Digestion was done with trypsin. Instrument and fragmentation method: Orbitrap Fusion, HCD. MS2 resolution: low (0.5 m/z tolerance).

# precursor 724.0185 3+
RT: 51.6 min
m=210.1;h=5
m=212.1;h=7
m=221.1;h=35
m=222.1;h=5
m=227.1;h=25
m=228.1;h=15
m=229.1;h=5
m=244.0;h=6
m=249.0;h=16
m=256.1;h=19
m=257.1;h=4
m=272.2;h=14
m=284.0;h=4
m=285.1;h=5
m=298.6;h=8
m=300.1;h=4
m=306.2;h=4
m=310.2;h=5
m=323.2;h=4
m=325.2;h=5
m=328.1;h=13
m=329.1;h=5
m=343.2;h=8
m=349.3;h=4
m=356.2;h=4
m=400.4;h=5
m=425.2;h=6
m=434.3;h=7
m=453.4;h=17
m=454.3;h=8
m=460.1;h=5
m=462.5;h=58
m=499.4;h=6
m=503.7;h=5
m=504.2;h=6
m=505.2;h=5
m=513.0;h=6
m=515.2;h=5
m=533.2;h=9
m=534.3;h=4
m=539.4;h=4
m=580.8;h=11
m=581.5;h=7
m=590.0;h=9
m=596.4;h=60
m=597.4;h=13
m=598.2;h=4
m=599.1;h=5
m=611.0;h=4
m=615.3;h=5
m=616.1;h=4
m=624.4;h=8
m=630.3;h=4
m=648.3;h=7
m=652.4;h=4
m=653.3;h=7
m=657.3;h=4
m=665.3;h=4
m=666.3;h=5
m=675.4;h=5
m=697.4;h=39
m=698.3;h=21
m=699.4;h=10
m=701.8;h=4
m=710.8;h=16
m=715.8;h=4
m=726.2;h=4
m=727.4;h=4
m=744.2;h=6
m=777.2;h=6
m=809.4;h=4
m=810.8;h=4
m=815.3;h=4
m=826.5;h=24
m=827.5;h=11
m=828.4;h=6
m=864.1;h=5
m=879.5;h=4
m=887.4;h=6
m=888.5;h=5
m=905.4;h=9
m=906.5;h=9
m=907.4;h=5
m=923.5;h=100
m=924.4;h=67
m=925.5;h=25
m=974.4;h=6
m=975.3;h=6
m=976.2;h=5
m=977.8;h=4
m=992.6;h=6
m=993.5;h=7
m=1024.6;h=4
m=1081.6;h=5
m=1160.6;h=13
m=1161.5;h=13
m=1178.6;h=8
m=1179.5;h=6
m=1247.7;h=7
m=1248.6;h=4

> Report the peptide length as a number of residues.
Residue count: 20.

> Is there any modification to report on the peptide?
None to report.

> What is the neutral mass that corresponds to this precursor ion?
In daltons, 2169.034, from (m/z − 1.00728) × 3.

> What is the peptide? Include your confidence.
TFGQVDQESPGTPETPNLPR, 99%

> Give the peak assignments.
y8 = 923.5; y8 M+1 = 924.4; y5 = 596.4; y8 2+ = 462.5; y6 = 697.4; a2 = 221.1; y7 = 826.5; y6 M+1 = 698.3; b8 2+ or y8-H2O 2+ = 453.4; b2 = 249.0; y2 = 272.2; y11-H2O = 1160.6; y5 M+1 = 597.4; y11-H2O 2+ = 580.8; y7 M+1 = 827.5; y11 2+ = 590.0; b8 = 905.4; b5 = 533.2; y5 2+ = 298.6; y11 = 1178.6; b4 = 434.3; b6 = 648.3; y11 M+1 = 1179.5; b9-H2O = 974.4; y10 = 1081.6; y9 = 1024.6; b6-H2O = 630.3; y7-NH3 = 809.4; b3 = 306.2

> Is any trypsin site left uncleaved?
Zero missed sites.

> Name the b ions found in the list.
b2, b3, b4, b5, b6 and b8.

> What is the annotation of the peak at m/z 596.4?
m/z 596.4 is due to y5, that is, the last 5 residues (PNLPR), charge 1+.

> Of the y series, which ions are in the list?
y2, y5, y6, y7, y8, y9, y10 and y11.